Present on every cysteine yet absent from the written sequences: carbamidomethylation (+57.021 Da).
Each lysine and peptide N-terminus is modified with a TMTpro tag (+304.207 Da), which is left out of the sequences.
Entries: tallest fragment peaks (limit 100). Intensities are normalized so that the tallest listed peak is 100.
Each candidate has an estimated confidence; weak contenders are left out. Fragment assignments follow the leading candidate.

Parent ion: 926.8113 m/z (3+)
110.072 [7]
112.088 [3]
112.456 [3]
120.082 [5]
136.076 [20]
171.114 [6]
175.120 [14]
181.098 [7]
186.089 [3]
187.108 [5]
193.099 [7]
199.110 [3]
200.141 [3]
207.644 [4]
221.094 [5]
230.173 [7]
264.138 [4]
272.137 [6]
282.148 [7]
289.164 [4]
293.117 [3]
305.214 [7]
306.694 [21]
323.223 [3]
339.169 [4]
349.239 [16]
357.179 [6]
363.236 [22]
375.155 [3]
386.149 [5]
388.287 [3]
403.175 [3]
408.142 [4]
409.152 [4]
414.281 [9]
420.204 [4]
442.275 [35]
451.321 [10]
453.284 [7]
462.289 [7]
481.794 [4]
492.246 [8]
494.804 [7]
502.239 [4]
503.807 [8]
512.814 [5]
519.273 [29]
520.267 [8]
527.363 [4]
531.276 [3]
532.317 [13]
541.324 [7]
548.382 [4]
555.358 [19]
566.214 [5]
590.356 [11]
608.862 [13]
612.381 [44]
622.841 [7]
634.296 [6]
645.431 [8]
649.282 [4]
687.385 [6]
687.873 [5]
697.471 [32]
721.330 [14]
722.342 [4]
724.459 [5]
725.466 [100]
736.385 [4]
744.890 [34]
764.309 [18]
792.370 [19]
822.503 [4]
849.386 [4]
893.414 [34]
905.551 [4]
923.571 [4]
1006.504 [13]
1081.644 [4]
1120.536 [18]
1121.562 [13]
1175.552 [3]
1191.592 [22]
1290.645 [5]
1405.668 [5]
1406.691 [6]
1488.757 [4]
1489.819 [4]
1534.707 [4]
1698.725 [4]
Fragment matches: y1 175.120 | y2 289.164 | y3 420.204 | y4 519.273 | y5 634.296 | y6 721.330 | y7 792.370 | y8 893.414 | y9 1006.504 | y10 1120.536 | y11 1191.592 | y12 1290.645 | y13 1405.668 | y14 1534.707 | y15²⁺ 849.386 | b1 442.275 | b2 555.358 | b3 612.381 | b3²⁺ 306.694 | b4 725.466 | b4²⁺ 363.236 | b5 822.503 | b6 923.571 | b6²⁺ 462.289 | b7²⁺ 512.814 | b8 1081.644 | b8²⁺ 541.324 | b9²⁺ 622.841 | b10²⁺ 687.385 | b11 1488.757 | b11²⁺ 744.890 | y2-NH3 272.137 | y3-NH3 403.175 | y4-NH3 502.239 | b6-H2O 905.551 | b6-H2O²⁺ 453.284 | b7-H2O²⁺ 503.807 | b8-H2O²⁺ 532.317 | b19-H2O²⁺ 1121.562 | a1 414.281 | a2 527.363 | a4 697.471 | internal LG 171.114 | internal PT-H2O 181.098 | internal AN 186.089 | internal GY-CO 193.099 | internal PT 199.110 | internal GY 221.094 | internal YE 293.117 | internal PTTG 357.179 | internal TASD 375.155 | internal YED 408.142 | internal PTTGYE 649.282 | imm(H) 110.072 | imm(R-NH3) 112.088 | imm(Y) 136.076 | intact tag 305.214
Match: HLGLPTTGYEDVANLTASDVMNR [99%]
Mods: only the fixed ones; Matched intensity: 78%; Bond coverage: 22 of 22; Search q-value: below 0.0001; Taxon: Mus musculus; Measured neutral mass: 2777.412 Da

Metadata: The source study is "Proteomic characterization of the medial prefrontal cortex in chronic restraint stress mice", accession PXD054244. The analysed material came from Mus musculus. The digest was prepared with trypsin. Spectrometer: Orbitrap Fusion Lumos.